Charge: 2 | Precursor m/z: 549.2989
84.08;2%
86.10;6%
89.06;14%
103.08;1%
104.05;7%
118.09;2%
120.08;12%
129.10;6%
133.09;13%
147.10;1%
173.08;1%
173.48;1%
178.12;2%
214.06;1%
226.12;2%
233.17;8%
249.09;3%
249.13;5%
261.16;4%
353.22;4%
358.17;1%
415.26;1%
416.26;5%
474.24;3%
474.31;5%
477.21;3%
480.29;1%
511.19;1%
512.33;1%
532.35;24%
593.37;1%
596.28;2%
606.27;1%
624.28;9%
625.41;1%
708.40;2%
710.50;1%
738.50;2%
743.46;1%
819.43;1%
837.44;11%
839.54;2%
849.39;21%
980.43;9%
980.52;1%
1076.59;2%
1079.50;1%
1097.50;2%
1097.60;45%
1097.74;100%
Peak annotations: y1 at 118.09 | y4 at 480.29 | y5 at 593.37 | y6 at 708.40 | y7 at 837.44 | b2 at 261.16 | b8 at 980.52 | y7-18 at 819.43 | a2 at 233.17 | precursor at 1097.60 | Imm-K-17 at 84.08 | Imm-L/I at 86.10 | Imm-F at 120.08
Best candidate: FLEDLKSFV
Assignment confidence: highly likely
Molecular formula: C53H80N10O15
Matched intensity: 27%
Bond coverage: 5 of 8
From protein: Complement component 1 Q subcomponent-binding protein, mitochondrial (C1QBP, Q07021)
Observed mass: 1096.583 Da
Residues whose order the peaks leave open: F1-L2, K6-F8
Probably co-isolated: TM[Oxidation]IDFPQMV, 2+, precursor 549.26. Ions: b2 at 249.09 | y2 at 249.13 | y4 at 474.24 | b4 at 477.21 | b5 at 624.28 | b7 at 849.39 | b8 at 980.43

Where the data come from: Taxon: Homo sapiens. Conditions of this sample: run type: fraction series; strain: SK-N-MC expressing HLA-A*02:01; material: cells; health: Ewing sarcoma; treatment: untreated; extract: HLA class I peptides (bb7.2 immunoprecipitation); fraction: 2. The peptides were analyzed without enzymatic digestion. Mass spectrometer used: Orbitrap Fusion.